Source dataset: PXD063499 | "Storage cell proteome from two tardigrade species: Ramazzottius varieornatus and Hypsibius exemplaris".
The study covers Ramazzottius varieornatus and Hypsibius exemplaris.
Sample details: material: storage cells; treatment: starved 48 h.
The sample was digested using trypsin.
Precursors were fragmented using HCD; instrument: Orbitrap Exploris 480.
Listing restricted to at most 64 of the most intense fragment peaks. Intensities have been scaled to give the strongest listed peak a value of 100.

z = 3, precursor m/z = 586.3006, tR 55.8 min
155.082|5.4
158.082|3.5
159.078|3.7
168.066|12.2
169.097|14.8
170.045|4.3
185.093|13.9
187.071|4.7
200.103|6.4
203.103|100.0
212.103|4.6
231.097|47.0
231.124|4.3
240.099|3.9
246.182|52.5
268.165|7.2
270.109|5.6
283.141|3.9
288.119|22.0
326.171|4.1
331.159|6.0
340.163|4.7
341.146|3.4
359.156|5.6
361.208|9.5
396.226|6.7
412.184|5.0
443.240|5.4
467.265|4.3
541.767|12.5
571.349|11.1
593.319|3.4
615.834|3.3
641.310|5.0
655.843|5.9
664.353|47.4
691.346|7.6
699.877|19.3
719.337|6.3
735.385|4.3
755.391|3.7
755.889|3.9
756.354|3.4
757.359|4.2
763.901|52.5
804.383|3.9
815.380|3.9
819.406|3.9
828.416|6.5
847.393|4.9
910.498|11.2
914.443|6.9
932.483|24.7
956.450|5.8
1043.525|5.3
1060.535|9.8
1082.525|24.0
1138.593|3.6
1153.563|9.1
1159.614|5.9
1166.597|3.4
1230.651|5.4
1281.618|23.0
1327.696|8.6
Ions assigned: -
Top hit: unidentified